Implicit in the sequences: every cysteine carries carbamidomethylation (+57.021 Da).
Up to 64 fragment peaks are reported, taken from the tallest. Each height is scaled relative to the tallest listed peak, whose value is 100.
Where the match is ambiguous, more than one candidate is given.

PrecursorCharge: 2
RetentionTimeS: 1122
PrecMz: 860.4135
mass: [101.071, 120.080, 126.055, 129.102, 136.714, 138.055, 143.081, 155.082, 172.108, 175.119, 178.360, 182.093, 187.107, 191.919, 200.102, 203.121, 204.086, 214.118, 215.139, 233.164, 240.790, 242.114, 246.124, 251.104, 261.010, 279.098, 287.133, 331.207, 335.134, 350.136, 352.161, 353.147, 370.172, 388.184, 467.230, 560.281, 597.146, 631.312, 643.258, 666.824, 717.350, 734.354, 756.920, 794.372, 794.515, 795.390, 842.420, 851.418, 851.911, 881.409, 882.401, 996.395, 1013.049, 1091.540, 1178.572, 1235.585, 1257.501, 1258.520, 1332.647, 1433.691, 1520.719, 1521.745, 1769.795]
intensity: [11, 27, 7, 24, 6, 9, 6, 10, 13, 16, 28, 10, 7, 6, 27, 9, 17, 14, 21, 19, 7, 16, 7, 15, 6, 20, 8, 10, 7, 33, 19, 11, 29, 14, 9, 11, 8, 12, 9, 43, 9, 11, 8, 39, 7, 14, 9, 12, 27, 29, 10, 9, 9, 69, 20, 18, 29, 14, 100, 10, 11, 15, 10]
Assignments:
m/z 175.12: y1 +R
m/z 467.23: y3 +YE
m/z 794.37: y6 +PTE
m/z 881.41: y7 +S
m/z 1091.54: y9 +PL
m/z 1178.57: y10 +S
m/z 1235.59: y11 +G
m/z 1332.65: y12 +P
m/z 666.82: y12++
m/z 1433.69: y13 +T
m/z 717.35: y13++
m/z 1520.72: y14 +S
m/z 200.10: b2 +QA
m/z 287.13: b3 +S
m/z 388.18: b4 +T
m/z 182.09: b2-H2O
m/z 370.17: b4-H2O
m/z 101.07: a1
m/z 172.11: a2
m/z 851.42: p-H2O++
m/z 851.91: p-NH3++
m/z 155.08: internal PG
m/z 242.11: internal PGS
Rank 1: QASTPGSPLSPTEYER
Match probability: 99%
Could also be: n/a
Mods: none | Formula: C73H114N20O28 | Calculated mass: 1718.8111 Da | Taxon: Homo sapiens | Measured neutral mass: 1718.812 Da | Cleavage: one end was not made by the enzyme | Residues the ladder does not order: Q1-A2, P8-L9, P11-E13, Y14-E15

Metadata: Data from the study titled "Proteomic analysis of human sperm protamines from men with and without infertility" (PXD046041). Organism of origin: Homo sapiens. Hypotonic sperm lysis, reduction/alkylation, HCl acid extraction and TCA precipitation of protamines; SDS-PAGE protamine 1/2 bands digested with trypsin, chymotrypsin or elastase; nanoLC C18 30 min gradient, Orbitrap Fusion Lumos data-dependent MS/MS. The sample: material: sperm; extract: acid-extracted protamines, gel bands of protamine 1 and 2. Digestion enzyme: trypsin. The measurements were made on Orbitrap Fusion Lumos.